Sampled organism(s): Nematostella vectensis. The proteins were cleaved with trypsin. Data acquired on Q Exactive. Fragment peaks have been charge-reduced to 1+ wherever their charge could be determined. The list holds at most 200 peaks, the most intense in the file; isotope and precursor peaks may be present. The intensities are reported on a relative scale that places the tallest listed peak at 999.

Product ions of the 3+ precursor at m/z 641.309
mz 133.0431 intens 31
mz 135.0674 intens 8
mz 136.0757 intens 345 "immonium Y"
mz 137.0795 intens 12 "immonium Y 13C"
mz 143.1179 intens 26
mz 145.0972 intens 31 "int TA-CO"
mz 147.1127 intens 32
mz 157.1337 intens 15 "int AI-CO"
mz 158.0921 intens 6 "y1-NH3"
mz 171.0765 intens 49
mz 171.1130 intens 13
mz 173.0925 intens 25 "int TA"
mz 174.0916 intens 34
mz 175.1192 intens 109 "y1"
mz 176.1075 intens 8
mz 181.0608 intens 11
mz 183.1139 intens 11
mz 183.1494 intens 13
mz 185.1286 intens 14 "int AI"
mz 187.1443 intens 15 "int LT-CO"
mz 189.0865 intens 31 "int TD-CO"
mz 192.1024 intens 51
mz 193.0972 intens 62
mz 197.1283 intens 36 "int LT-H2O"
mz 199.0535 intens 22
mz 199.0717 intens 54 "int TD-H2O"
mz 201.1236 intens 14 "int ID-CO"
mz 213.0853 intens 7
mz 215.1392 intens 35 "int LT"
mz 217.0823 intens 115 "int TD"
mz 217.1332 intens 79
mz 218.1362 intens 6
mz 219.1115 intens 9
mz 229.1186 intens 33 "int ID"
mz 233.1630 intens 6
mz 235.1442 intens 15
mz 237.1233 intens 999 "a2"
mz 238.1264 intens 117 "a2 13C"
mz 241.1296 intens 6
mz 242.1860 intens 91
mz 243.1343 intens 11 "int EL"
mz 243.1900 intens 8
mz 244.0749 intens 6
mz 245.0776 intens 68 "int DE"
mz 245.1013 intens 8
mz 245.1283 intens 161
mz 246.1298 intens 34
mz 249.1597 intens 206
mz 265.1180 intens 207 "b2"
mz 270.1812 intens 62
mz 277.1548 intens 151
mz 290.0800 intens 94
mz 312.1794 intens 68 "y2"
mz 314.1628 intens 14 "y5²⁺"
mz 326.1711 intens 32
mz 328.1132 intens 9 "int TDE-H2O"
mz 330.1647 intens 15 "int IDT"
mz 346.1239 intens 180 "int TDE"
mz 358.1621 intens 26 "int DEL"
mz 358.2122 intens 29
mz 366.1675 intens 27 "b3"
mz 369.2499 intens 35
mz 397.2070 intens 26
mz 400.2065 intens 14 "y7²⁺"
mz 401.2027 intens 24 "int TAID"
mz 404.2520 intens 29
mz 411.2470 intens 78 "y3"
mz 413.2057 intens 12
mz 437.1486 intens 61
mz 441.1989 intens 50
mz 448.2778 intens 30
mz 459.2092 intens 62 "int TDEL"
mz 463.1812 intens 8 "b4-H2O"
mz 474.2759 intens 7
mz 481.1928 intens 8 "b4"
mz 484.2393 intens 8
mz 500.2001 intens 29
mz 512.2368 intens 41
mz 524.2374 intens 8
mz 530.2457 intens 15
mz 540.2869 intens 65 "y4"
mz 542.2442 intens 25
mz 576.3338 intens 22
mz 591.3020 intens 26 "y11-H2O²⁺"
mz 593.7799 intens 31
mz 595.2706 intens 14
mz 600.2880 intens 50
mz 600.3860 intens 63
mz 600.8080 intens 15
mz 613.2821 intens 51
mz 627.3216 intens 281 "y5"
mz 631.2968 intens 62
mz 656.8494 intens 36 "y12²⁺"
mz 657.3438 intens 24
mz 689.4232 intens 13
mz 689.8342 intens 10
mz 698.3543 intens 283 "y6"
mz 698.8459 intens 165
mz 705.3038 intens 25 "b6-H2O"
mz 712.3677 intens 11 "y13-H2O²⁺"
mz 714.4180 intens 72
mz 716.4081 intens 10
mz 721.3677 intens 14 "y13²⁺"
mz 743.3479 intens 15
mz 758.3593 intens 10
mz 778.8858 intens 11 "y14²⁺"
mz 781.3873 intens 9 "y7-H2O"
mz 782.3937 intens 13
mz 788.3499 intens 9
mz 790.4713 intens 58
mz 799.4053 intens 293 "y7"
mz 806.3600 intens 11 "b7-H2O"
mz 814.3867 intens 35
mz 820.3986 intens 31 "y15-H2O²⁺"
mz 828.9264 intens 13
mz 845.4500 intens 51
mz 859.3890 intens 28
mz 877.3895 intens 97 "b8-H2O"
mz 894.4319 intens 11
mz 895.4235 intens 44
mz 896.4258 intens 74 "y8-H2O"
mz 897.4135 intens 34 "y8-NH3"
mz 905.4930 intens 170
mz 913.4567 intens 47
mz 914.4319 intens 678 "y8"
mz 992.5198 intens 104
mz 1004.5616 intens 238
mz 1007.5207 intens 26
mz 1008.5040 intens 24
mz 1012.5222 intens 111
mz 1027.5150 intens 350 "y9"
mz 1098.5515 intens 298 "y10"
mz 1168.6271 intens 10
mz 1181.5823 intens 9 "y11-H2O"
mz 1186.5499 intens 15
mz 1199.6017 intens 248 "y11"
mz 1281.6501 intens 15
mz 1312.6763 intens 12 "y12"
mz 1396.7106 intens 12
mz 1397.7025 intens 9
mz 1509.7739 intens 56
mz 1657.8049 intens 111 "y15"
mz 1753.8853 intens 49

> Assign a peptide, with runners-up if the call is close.
* TYTDELTAIDTASEVHR | very strong, 99%

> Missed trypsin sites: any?
Zero missed sites.

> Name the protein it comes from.
NADH dehydrogenase [ubiquinone] iron-sulfur protein 3, mitochondrial (NEMVEDRAFT_v1g25207, A7SGV0), residues 88 to 104.